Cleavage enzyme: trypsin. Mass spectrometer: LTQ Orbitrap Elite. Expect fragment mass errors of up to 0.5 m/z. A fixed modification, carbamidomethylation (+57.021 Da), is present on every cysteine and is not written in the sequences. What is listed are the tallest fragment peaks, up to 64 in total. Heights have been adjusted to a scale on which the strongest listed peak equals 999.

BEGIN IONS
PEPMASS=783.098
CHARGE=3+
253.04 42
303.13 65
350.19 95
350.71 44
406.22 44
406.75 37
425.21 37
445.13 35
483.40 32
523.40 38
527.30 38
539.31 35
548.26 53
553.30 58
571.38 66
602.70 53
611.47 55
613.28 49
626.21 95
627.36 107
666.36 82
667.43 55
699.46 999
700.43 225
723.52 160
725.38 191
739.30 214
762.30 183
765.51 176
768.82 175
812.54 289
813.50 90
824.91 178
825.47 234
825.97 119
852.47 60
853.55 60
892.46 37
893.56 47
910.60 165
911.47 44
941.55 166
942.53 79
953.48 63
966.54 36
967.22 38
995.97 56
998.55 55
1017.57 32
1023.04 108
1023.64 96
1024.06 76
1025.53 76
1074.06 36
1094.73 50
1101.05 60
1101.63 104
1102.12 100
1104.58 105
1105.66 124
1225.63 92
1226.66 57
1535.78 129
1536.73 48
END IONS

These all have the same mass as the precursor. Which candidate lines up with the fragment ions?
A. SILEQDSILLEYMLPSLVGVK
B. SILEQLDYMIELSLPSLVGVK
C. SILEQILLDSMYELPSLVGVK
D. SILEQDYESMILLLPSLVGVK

SILEQILLDSMYELPSLVGVK (C). The b and y ion matches total 11 for A, 11 for B, 16 for C and 11 for D.

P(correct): 99%
Labelled peaks: y3 303.13, y7^2+ 350.19, y8^2+ 406.75, b4-18 425.21, b5 571.38, b6-18 666.36, y7 699.46, y7 13C 700.43, b13^2+ 768.82, y8 812.54, y8 13C 813.50, b14^2+ 824.91, b8-17 893.56, b8 910.60, b8 13C 911.47, y9 941.55, y9 13C 942.53, y18^2+ 1017.57, b18^2+ 1023.04, b9 1025.53, y19^2+ 1074.06, b20^2+ 1101.05, y10 1104.58, b11-18 1225.63, b13 1535.78, b13 13C 1536.73